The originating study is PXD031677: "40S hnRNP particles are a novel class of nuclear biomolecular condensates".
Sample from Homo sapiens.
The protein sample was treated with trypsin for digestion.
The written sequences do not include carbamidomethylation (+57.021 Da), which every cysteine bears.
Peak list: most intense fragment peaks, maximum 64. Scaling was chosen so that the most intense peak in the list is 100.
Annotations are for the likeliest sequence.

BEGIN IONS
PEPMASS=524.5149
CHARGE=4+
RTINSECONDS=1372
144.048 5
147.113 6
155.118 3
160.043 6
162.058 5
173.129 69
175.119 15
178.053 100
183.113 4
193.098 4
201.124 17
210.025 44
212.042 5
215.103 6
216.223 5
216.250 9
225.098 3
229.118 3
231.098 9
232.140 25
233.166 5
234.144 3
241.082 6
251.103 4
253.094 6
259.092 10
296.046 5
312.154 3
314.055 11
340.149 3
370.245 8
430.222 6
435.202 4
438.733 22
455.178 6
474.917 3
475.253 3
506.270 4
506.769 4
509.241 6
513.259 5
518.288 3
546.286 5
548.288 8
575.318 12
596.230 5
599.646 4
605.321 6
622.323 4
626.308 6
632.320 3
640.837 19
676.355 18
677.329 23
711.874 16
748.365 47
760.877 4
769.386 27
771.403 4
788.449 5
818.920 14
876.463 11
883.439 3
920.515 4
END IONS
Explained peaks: 175.119 y1 +R, 232.140 y2 +G, 575.318 y10++, 640.837 y11++ +M, 676.355 y12++ +A, 711.874 y13++ +A, 474.917 y13+++, 769.386 y14++ +D, 513.259 y14+++, 818.920 y15++ +V, 546.286 y15+++, 883.439 y16++ +E, 201.124 b2 +TV, 760.877 y14-NH3++, 183.113 b2-H2O, 312.154 b3-H2O, 173.129 a2, 475.253 y13+++ iso1
Assignment: TVEEVDAAMNARPHKVDGR 0.99
Mods: none
Formula: C86H143N29O30S
Share of listed intensity explained: 37%
Backbone bonds with an ion: 10 of 18
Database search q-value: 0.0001
Cleavage: one end was not made by the enzyme
Order taken from the database: T1-V2, N10-D17